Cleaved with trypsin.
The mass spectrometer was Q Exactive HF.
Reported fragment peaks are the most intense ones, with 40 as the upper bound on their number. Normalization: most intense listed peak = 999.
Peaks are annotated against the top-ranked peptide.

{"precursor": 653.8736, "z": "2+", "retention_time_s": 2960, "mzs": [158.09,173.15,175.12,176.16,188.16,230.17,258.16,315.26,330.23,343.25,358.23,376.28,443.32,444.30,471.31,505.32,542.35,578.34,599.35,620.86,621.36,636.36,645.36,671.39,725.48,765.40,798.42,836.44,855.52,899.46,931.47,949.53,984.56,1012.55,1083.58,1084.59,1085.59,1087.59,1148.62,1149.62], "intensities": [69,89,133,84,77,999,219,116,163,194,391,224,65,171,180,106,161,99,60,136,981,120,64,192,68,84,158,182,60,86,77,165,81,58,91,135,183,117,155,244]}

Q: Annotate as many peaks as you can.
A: 376.28 = y1; 505.32 = y2; 636.36 = y3; 765.40 = y4; 836.44 = y5; 949.53 = y6; 358.23 = b1; 471.31 = b2; 542.35 = b3; 671.39 = b4; 931.47 = b6; 330.23 = a1; 443.32 = a2; 645.36 = precursor-NH3 2+; 230.17 = tag ion

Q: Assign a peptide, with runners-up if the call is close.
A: [TMT6plex]-QLAEMEK[TMT6plex] [very strong]

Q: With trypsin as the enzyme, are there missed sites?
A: None were missed.

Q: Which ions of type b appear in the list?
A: b1, b2, b3, b4 and b6.

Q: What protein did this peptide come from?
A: Nebulin (NEB, F6U1P4), residues 7263 to 7269.